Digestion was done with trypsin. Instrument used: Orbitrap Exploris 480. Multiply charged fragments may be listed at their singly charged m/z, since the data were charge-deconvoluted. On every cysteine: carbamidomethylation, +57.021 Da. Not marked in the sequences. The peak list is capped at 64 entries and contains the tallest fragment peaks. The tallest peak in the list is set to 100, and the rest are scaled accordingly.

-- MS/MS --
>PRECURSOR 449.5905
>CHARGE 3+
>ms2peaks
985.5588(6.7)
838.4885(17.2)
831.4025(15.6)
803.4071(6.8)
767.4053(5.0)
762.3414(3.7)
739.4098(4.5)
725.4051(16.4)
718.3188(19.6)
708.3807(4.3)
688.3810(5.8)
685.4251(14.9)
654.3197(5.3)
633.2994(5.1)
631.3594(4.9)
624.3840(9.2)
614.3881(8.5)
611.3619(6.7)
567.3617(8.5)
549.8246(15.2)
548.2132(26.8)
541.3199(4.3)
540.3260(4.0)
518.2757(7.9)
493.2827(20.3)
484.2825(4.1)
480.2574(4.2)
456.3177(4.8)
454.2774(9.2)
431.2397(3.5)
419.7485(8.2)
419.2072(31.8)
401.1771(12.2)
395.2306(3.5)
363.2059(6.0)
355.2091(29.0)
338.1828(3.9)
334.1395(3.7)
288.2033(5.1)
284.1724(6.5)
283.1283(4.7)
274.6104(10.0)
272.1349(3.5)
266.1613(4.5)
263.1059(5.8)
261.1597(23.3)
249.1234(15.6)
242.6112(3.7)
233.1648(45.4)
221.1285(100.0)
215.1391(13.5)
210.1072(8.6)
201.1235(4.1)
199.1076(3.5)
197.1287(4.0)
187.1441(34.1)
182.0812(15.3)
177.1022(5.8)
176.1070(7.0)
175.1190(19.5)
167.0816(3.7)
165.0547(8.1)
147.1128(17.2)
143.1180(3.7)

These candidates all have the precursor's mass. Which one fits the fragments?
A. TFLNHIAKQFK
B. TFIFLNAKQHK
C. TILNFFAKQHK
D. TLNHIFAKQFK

Choice B (TFIFLNAKQHK).

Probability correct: 0.99
Peaks accounted for: a2 = 221.1285, y8^2 = 493.2827, y1 = 147.1128, y7 = 838.4885, y6 = 725.4051, b2 = 249.1234, y9^2 = 549.8246, y7^2 = 419.7485, y5 = 611.3619, y8 = 985.5588, y2 = 284.1724, y6^2 = 363.2059, y2-H2O = 266.1613, y6-NH3 = 708.3807, y4 = 540.3260